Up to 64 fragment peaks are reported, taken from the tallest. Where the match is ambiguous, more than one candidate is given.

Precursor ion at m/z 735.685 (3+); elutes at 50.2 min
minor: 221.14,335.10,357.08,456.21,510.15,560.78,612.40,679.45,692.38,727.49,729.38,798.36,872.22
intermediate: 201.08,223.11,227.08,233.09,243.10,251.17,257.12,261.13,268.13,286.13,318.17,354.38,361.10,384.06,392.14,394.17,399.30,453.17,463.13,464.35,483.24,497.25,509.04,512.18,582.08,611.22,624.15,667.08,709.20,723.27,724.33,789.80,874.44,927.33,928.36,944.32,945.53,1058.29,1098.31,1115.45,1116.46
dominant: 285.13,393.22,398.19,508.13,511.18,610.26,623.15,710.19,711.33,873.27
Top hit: FHLLVPYGYGNAYSN[Deamidated]DAFR (high)
Modifications: deamidation on N15 | Share of listed intensity explained: 64% | Bond coverage: 13 of 18 | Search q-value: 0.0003 | Protein match: Uncharacterized protein YybN (yybN, P37490) | Precursor neutral mass: 2204.033 Da
Annotated peaks: 393.22: y3, 508.13: y4, 623.15: y5, 710.19: y6, 873.27: y7, 944.32: y8, 1058.29: y9, 1115.45: y10, 798.36: y14(2+), 285.13: b2, 398.19: b3, 511.18: b4, 610.26: b5, 354.38: b6(2+), 667.08: b12(2+), 1098.31: y10-NH3, 257.12: a2, 483.24: a4, 927.33: b8 or y8-NH3, 394.17: y3 13C, 399.30: b3 13C, 509.04: y4 13C, 611.22: b5 13C, 624.15: y5 13C, 711.33: y6 13C, 874.44: y7 13C, 1116.46: y10 13C

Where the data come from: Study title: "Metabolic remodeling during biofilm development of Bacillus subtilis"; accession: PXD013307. Biological source: Bacillus subtilis subsp. subtilis NCIB 3610 = ATCC 6051 = DSM 10. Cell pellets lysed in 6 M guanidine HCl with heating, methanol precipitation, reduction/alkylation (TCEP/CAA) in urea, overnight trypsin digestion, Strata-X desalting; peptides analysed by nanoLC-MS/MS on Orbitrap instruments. Conditions of this sample: strain: NCIB 3610; material: pellicle biofilm cells; time: 28 h. Peptides were produced with trypsin as the protease. How were the ions fragmented? By HCD. Fragments were measured at unit resolution, so match them within 0.5 m/z.